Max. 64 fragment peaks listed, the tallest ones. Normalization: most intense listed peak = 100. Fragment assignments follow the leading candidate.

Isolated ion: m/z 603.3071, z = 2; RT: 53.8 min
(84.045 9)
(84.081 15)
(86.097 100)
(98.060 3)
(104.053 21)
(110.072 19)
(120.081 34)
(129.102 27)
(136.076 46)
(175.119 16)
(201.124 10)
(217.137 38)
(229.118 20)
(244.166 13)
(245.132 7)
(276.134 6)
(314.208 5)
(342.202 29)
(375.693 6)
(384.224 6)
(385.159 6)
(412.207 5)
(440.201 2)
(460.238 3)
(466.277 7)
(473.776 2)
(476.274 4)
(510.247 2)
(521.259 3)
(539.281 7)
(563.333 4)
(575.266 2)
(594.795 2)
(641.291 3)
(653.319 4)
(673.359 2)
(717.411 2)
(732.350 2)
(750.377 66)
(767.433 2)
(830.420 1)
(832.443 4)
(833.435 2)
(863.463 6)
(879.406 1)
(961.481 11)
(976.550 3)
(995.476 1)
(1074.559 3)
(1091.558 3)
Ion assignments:
y4	476.274
y6	717.411
y7	832.443
y8	961.481
y9	1074.559
b2	245.132
y1-H2O	129.102
a2	217.137
precursor-NH3++	594.795
E-H2O immonium	84.045
K-NH3 immonium	84.081
L/I immonium	86.097
M immonium	104.053
Matches:
1. MIEDLQSELK (98%)
Chemical formula: C51H88N12O19S | Calculated mass: 1204.6009 Da | Matched intensity: 41% | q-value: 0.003 | Protein: Structural maintenance of chromosomes protein 5 (Smc5, Q8CG46) | Residues: 379-388 | Organism: Mus musculus

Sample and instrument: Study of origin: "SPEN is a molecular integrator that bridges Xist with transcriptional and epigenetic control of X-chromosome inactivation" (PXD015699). Sample origin: Mus musculus. Experimental condition: material: nuclear extract; extract: GFP-trap immunoprecipitate. Cleaved with trypsin. Mass spectrometer: Q Exactive HF-X. Fragmentation method: HCD.